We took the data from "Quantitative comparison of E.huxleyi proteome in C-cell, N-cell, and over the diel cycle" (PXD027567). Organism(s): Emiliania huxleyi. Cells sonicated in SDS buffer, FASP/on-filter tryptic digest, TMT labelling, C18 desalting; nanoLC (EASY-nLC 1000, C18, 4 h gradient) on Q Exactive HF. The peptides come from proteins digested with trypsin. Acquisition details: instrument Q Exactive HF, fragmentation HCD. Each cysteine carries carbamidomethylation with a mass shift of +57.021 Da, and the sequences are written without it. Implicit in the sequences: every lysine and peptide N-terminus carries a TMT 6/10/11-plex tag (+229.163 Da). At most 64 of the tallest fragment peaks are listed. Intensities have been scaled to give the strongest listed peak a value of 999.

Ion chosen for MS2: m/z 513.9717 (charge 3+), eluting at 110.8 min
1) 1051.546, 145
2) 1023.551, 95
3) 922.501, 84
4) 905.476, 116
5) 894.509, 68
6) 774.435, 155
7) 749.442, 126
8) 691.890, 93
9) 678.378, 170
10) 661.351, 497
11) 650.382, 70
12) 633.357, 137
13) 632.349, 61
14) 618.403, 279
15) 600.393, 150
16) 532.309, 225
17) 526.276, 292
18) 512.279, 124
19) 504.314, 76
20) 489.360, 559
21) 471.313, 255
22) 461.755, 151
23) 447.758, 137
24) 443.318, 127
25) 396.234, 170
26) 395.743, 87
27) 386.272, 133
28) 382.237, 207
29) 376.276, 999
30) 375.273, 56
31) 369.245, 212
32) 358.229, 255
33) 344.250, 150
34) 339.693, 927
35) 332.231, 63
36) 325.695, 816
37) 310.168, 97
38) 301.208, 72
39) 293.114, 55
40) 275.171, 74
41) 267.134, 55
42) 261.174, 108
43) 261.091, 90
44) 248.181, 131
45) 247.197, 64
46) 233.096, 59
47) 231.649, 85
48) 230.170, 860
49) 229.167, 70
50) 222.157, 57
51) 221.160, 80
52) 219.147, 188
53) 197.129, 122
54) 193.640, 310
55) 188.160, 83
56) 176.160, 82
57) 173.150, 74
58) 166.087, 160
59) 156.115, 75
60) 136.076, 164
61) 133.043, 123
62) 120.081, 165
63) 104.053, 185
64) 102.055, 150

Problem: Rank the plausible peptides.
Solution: RYEIMEIK (confidence 99%)

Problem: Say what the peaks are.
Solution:
- 376.276: y1
- 489.360: y2
- 618.403: y3
- 749.442: y4
- 386.272: b1
- 193.640: b1++
- 275.171: b2++
- 678.378: b3
- 339.693: b3++
- 396.234: b4++
- 922.501: b5
- 461.755: b5++
- 1051.546: b6
- 526.276: b6++
- 600.393: y3-H2O
- 532.309: b2-NH3
- 661.351: b3-NH3
- 774.435: b4-NH3
- 905.476: b5-NH3
- 650.382: a3
- 894.509: a5
- 1023.551: a6
- 233.096: int. ME-CO
- 261.091: int. ME
- 293.114: int. YE
- 102.055: imm E
- 104.053: imm M
- 136.076: imm Y
- 230.170: tag ion